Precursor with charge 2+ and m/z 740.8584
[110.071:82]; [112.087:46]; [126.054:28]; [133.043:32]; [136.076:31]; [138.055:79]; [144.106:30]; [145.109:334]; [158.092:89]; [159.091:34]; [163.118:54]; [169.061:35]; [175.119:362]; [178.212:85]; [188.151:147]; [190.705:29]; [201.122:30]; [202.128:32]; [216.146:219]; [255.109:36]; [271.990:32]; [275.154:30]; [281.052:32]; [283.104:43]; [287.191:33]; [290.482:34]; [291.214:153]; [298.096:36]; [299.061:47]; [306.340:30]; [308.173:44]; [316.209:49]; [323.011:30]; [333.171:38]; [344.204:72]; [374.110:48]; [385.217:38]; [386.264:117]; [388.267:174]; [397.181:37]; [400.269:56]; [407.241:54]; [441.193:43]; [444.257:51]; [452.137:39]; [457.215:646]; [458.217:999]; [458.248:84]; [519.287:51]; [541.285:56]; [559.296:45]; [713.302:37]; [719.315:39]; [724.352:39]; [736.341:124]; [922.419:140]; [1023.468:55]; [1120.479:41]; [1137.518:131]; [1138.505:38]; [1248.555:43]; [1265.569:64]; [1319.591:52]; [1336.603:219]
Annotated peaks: {"112.087": "imm R-NH3", "133.043": "imm C(cam)", "145.109": "intact tag", "158.092": "y(1)-NH3", "159.091": "imm W", "175.119": "y(1)", "188.151": "a(1)", "216.146": "b(1)", "316.209": "a(2)", "344.204": "b(2)", "444.257": "y(4)-H2O", "458.248": "b(3)", "519.287": "y(5)", "541.285": "b(4)-H2O", "559.296": "b(4)", "719.315": "y(7)-NH3", "736.341": "y(7)", "922.419": "y(8)", "1023.468": "y(9)", "1120.479": "y(10)-NH3", "1137.518": "y(10)", "1265.569": "y(11)"}
Candidate sequences:
* (+144.10)-AQNTWGC(+57.02)GSSLR: confident, 99%
PTMs: an iTRAQ 4-plex tag on the N-terminus and carbamidomethylation on C7
Formula: C58[13C]3H97N20[15N]O20S
Calculated monoisotopic mass: 1479.7010 Da
Share of listed intensity explained: 37%
Source protein: Prelamin-A/C (Lmna, P48678)
Neutral mass: 1479.702 Da

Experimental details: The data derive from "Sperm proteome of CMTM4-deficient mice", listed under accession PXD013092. Species: Mus musculus. The sample: material: sperm; itraq mix: Cmtm4 knockout and wild type. The sample was digested using trypsin. Mass spectrometer used: Q Exactive.